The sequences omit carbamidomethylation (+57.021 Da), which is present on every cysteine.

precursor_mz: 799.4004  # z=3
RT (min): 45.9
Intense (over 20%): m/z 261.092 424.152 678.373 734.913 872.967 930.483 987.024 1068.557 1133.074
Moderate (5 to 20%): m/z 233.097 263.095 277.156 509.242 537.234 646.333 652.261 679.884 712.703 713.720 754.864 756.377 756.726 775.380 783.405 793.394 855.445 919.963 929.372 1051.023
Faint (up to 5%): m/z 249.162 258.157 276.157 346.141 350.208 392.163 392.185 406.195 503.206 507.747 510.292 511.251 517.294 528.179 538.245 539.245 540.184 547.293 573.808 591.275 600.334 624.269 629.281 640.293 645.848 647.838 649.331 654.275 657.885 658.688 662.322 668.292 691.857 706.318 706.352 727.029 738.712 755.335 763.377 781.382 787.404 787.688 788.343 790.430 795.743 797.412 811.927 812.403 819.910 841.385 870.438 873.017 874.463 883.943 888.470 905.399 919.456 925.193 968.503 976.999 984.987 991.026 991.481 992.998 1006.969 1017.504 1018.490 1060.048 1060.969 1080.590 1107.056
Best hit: MEYLDFELPIKELEEQLEK
Confidence: 90%
Not ruled out: MEYLDFELPIKELEEQIEK (confidence 5%)
Mass alone cannot separate the I and L versions.
PTMs: none
Precursor error: -3.1 ppm
Intensity explained: 71%
Backbone bonds with an ion: 13 of 18
Order not fixed by the main ion series: F6-E7, P9-K11, Q16-L17, E18-K19
Marked peaks under the best match:
233.097 a2
261.092 b2
276.157 y2
277.156 internal YL
406.195 internal EYL
424.152 b3
509.242 a4
517.294 y4
537.234 b4
539.245 internal YLDF
624.269 a5
646.333 y5
652.261 b5
678.373 y11(2+)
712.703 y17(3+)
734.913 y12(2+)
754.864 b12(2+)
775.380 y6
790.430 y13-H2O(2+)
793.394 prec-H2O(3+)
872.967 y14(2+)
888.470 y7
930.483 y15(2+)
987.024 y16(2+)
1017.504 y8
1060.048 y17-NH3(2+)
1068.557 y17(2+)
1133.074 y18(2+)

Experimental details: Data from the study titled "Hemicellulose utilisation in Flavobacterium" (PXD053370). The sample was sourced from Flavobacterium sp. F52. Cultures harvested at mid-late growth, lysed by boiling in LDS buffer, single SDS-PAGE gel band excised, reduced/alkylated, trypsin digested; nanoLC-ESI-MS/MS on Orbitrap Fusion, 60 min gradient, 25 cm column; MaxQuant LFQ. The sample: strain: DSM2064 (UW101); material: whole cells; medium: minimal A medium with glucose. Enzymatic digestion was performed using trypsin. The peptides were measured on Orbitrap Fusion.